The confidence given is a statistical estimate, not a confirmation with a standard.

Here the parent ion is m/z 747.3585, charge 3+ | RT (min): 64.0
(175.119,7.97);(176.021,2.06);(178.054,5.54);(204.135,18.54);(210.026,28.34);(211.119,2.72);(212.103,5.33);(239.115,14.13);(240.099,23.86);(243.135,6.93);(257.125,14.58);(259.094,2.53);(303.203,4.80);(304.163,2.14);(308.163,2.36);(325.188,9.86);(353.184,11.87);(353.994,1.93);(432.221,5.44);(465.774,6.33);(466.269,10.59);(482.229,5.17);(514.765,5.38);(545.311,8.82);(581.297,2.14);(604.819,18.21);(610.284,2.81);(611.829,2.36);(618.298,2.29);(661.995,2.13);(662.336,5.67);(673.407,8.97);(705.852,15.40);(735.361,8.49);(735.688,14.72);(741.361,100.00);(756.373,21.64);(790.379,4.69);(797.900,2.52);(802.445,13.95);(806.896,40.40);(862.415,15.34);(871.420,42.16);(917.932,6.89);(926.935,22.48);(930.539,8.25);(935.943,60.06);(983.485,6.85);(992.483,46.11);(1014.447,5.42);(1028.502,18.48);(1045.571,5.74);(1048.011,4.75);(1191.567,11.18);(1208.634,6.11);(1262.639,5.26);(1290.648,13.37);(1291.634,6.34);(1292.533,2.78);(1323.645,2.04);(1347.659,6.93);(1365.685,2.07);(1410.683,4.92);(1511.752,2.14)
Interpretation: QQIEETTSDYDKEKLQER
Certainty: very high
Lower-ranked matches: none found
Calculated mass: 2239.0604 Da | Precursor error: -3.0 ppm | Explained intensity: 74% | Cleavages seen: 16 of 17 | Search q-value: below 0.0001 | Order not shown by the fragments: none
Explained peaks: [(175.119, "y1"), (239.115, "b2-H2O"), (240.099, "b2-NH3"), (243.135, "internal-IE"), (257.125, "b2"), (259.094, "internal-EE"), (304.163, "y2"), (353.184, "b3-NH3"), (432.221, "y3"), (465.774, "y7(2+)"), (482.229, "b4-NH3"), (545.311, "y4"), (604.819, "y9(2+)"), (610.284, "b5-H2O"), (661.995, "y16(3+)"), (662.336, "y10(2+)"), (673.407, "y5"), (705.852, "y11(2+)"), (741.361, "p-H2O(3+)"), (756.373, "y12(2+)"), (797.900, "y13-H2O(2+)"), (802.445, "y6"), (806.896, "y13(2+)"), (862.415, "y14-H2O(2+)"), (871.420, "y14(2+)"), (926.935, "y15-H2O(2+)"), (930.539, "y7"), (935.943, "y15(2+)"), (983.485, "y16-H2O(2+)"), (992.483, "y16(2+)"), (1014.447, "b9-H2O"), (1045.571, "y8"), (1048.011, "y17-NH3(2+)"), (1208.634, "y9"), (1292.533, "b11-H2O"), (1323.645, "y10"), (1410.683, "y11"), (1511.752, "y12")]
Further peaks fit a co-eluting peptide: AAEGDRVTIDYVGK (2+, m/z 747.38): y2 204.135, y3 303.203, y4 466.269, y5 581.297, b10 1028.502, b11 1191.567, b13 1347.659

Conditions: Protein cleavage by trypsin. The measurements were made on Q Exactive.